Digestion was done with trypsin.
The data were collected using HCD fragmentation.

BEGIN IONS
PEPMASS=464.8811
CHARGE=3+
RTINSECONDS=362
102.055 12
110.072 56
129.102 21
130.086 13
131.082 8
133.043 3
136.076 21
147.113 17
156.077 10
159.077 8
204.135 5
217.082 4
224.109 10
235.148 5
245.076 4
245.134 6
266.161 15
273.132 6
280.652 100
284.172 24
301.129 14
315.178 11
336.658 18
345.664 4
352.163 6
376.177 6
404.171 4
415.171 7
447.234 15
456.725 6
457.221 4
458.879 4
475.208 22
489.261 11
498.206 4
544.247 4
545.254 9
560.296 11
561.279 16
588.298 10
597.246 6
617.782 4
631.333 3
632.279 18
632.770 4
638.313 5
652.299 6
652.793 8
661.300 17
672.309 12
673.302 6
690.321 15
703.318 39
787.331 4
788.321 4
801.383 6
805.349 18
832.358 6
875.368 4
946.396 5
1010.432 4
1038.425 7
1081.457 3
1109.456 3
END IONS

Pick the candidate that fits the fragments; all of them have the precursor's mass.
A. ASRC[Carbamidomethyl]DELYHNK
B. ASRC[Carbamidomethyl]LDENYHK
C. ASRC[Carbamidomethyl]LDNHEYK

B, which is ASRC[Carbamidomethyl]LDENYHK. The b and y ions that match come to 10 for A, 18 for B and 12 for C.

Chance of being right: 0.99
Peak annotations: immonium E (102.055); immonium H (110.072); y1-H2O (129.102); y1-NH3 (130.086); a2 (131.082); immonium C(cam) (133.043); immonium Y (136.076); y1 (147.113); b2 (159.077); internal-DE-CO (217.082); internal-DE (245.076); y2-H2O (266.161); internal-YH-CO (273.132); y2 (284.172); internal-YH (301.129); b3 (315.178); y5-H2O^2 (336.658); y5^2 (345.664); b6^2 (352.163); internal-SRC[Carbamidomethyl] (404.171); internal-NYH (415.171); y3 (447.234); parent-H2O^3 (458.879); b4 (475.208); y4-NH3 (544.247); internal-RC[Carbamidomethyl]LD (545.254); a5 (560.296); y4 (561.279); b5 (588.298); y9^2 (617.782); y10-H2O^2 (652.299); y10-NH3^2 (652.793); y10^2 (661.300); y5-H2O (672.309); y5 (690.321); b6 (703.318); y6-H2O (787.331); y6-NH3 (788.321); y6 (805.349); b7 (832.358); b8 (946.396); b9 (1109.456)